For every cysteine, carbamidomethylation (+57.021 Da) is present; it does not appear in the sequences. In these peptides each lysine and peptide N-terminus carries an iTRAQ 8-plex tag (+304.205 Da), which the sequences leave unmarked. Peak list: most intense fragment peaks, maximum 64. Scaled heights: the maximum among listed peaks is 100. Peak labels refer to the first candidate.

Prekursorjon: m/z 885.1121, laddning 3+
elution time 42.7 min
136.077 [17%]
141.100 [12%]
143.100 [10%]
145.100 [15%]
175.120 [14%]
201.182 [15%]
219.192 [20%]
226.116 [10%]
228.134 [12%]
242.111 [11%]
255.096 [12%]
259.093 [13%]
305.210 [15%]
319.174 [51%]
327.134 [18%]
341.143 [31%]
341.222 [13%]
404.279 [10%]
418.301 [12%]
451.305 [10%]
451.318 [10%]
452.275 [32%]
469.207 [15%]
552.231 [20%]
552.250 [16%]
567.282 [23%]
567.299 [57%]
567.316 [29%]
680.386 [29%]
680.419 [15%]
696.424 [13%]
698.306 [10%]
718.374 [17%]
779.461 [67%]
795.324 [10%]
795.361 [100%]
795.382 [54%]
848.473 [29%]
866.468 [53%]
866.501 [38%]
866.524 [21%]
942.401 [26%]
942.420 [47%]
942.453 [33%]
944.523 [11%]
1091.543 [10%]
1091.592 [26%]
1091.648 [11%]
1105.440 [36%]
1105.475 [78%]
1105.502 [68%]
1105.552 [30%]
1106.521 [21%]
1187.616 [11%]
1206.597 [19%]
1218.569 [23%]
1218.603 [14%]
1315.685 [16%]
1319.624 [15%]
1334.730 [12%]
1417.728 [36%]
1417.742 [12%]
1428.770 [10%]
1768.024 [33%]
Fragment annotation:
136.077 immonium Y
175.120 y1
226.116 internal PGA
242.111 internal SPG
305.210 intact tag
319.174 y3
341.143 y6-NH3++
452.275 b1
469.207 internal PGADQ
567.316 b2
680.386 b3
698.306 y6
779.461 b4
795.361 y7
848.473 b5-H2O
866.501 b5
942.420 y8
1091.592 b8
1105.502 y9
1218.569 y10
1319.624 y11
1417.728 b11-H2O
Candidate: FN(deam)IVSPGADQTIYFPYTDGSR (0.99)
Bond coverage: 14 of 20 | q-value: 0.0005 | Neutral mass: 2652.314 Da | Order taken from the database: P6-A8, D9-Q10, Y16-D18, G19-S20

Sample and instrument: Organism(s): Arachis hypogaea. Sample details: run type: fraction series; material: shell; extract: high-pH reversed-phase peptide fraction; itraq channels: mixed treatment conditions. Enzyme used for proteolysis: trypsin. Data acquired on TripleTOF 5600.